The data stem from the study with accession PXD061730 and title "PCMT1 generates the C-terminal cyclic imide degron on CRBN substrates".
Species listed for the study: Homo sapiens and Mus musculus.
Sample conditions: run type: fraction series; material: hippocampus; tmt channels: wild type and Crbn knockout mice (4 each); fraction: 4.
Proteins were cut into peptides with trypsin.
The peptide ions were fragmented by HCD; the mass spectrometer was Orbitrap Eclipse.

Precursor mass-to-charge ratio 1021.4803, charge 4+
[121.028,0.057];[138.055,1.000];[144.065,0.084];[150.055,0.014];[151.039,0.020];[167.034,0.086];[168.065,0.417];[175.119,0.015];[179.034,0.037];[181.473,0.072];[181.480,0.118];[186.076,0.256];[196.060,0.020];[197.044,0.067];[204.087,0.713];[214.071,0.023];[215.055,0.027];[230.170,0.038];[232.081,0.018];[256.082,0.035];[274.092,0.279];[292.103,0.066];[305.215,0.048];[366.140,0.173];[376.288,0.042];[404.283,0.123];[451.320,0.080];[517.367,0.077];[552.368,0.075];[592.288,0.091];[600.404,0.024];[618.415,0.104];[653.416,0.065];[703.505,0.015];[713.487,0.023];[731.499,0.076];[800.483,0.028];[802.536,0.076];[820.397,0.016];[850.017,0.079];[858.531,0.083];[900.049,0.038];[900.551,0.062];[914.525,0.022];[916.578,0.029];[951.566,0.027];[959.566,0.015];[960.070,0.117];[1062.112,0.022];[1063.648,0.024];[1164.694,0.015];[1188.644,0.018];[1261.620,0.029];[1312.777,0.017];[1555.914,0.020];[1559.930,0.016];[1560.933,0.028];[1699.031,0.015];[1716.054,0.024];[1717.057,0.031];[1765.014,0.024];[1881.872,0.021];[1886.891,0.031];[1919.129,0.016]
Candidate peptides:
1) [+304.2071]-VLTLAN[+2366.8253]FTTK[+304.2071] (high, 90%)
Mods: a TMTpro tag on the N-terminus, an N-glycan of composition HexNAc4Hex6NeuAc2 on N6 and a TMTpro tag on K10 | Protein: Thy-1 membrane glycoprotein (Thy1, P01831) | Stretches of unproven order: none
Assignments:
451.320	y1
552.368	y2
653.416	y3
800.483	y4
914.525	y5
1312.777	y9
404.283	b1
517.367	b2
618.415	b3
731.499	b4
802.536	b5
916.578	b6
1063.648	b7
1164.694	b8
600.404	b3-H2O
713.487	b4-H2O
376.288	a1
703.505	a4
138.055	oxonium HexNAc fragment
144.065	oxonium HexNAc fragment
168.065	oxonium HexNAc-2H2O
186.076	oxonium HexNAc-H2O
204.087	oxonium HexNAc
274.092	oxonium NeuAc-H2O
292.103	oxonium NeuAc
366.140	oxonium HexHexNAc
858.531	Y0++
960.070	Y1++
1716.054	Y0
1919.129	Y1
305.215	intact tag
1717.057	Y0 isotope